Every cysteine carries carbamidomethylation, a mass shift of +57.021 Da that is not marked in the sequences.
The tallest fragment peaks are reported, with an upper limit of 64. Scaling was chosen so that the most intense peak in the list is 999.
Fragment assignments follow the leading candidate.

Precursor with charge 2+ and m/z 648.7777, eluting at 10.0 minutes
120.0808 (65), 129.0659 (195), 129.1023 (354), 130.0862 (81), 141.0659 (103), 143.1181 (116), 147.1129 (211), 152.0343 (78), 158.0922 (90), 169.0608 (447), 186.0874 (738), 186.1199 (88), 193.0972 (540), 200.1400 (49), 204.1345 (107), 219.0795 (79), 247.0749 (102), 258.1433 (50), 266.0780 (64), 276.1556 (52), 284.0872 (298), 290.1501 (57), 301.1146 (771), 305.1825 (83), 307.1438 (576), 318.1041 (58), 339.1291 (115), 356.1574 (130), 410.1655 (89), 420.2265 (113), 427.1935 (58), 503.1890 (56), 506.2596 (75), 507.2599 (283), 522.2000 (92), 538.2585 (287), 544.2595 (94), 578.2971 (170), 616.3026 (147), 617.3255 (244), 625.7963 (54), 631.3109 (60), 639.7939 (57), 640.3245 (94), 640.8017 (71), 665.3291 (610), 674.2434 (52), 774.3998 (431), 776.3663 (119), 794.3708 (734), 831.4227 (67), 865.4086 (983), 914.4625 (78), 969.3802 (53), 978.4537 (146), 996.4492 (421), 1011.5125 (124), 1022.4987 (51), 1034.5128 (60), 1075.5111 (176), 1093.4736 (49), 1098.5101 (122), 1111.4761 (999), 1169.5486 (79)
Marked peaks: 1111.48 y10, 865.41 y8, 301.11 b3, 186.09 b2, 794.37 y7, 665.33 y6, 307.14 y2, 169.06 b2-NH3, 996.45 y9, 129.10 y1-H2O, 284.09 b3-NH3, 507.26 y4, 147.11 y1, 578.30 y5, 776.37 y7-H2O, 420.23 y3, 247.07 int. DM, 158.09 a2, 130.09 y1-NH3, 219.08 int. DM-CO, 503.19 b5, 1093.47 y10-H2O
Possible sequences:
- GQDMAESASICK (90%)
Modifications: only the fixed ones; Precursor mass error: -6.0 ppm; Explained intensity: 63%; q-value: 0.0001; Precursor neutral mass: 1295.541 Da; Residues the ladder does not order: G1-Q2

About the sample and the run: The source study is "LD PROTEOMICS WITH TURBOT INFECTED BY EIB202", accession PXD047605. In terms of species, the sample is from Scophthalmus maximus. Recorded for this sample: material: liver lipid droplets; time: 48 hours post-injection; treatment: PBS injection (control). Peptides were generated by digestion with trypsin. Mass spectrometer Q Exactive HF, fragmentation HCD.